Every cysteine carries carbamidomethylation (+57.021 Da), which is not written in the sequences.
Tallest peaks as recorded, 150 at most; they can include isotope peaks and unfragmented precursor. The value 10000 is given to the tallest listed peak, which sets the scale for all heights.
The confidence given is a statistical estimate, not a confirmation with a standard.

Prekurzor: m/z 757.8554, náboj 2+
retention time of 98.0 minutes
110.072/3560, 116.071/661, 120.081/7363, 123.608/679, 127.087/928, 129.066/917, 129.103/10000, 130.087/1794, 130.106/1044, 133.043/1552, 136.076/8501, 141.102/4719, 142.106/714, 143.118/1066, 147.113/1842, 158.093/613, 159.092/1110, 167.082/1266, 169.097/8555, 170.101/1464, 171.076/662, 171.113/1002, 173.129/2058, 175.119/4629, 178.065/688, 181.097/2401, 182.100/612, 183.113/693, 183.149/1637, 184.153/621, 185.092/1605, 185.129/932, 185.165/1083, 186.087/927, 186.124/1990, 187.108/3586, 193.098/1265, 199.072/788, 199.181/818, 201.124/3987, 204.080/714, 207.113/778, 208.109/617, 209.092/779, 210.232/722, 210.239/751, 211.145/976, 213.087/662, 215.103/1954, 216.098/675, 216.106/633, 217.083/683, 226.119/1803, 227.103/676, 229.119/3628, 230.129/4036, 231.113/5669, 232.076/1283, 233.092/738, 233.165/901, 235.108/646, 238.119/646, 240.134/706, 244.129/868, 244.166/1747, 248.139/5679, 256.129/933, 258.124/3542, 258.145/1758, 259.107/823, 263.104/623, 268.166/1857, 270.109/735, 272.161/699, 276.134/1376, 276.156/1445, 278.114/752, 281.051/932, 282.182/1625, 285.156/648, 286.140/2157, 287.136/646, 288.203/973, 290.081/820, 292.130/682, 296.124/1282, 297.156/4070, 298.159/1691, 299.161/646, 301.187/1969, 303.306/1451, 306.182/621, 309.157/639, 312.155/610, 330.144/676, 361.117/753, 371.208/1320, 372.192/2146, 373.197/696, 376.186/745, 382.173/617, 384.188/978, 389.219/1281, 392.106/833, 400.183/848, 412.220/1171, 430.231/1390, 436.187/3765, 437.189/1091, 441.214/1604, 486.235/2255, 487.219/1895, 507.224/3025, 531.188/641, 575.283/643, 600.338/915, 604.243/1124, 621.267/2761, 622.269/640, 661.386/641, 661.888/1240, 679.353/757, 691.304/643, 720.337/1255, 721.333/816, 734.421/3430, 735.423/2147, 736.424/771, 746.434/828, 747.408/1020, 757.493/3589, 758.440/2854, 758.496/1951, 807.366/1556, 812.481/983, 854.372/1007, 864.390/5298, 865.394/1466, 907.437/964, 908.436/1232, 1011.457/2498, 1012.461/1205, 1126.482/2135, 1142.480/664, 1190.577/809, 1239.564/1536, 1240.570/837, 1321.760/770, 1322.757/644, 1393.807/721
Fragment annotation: 120.081 imm. F, 129.103 y1-H2O+, 130.087 y1-NH3+, 130.106 y1-H2O+ isotope, 133.043 imm. C(cam), 147.113 y1+, 226.119 GSV-H2O internal, 244.129 GSV internal, 248.139 a2+, 258.124 b2-H2O+, 258.145 y2-H2O+, 259.107 b2-NH3+, 276.134 b2+, 276.156 y2+, 285.156 VNA internal, 292.130 FGS internal, 361.117 ACE internal, 371.208 b3-H2O+, 372.192 b3-NH3+, 373.197 b3-NH3+ isotope, 376.186 FLD internal, 389.219 b3+, 436.187 y3+, 437.189 y3+ isotope, 486.235 b4-H2O+, 487.219 b4-NH3+, 507.224 y4+, 604.243 y5-NH3+, 621.267 y5+, 622.269 y5+ isotope, 691.304 b6-NH3+, 720.337 y6+, 807.366 y7+, 864.390 y8+, 865.394 y8+ isotope, 1011.457 y9+, 1012.461 y9+ isotope, 1126.482 y10+
Peptide matches:
1. QFLDFGSVNACEK: 99%
Elemental formula: C66H99N17O22S
Calculated mass: 1513.6871 Da
Error: +6.0 ppm
Explained intensity: 33%
Bond coverage: 11 of 12
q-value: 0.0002
From protein: [Pyruvate dehydrogenase (acetyl-transferring)] kinase isozyme 1, mitochondrial (Pdk1, Q8BFP9)
Taxon: Mus musculus
Residues whose order the peaks leave open: Q1-F2

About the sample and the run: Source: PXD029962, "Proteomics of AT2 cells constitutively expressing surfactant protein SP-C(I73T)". Taxon: Mus musculus. The sample: strain: C57BL/6J; material: isolated lung alveolar type 2 cells; genotype: wild type (WT/CreERT). Proteins were proteolysed with trypsin. MS/MS on Q Exactive HF, fragmentation by HCD.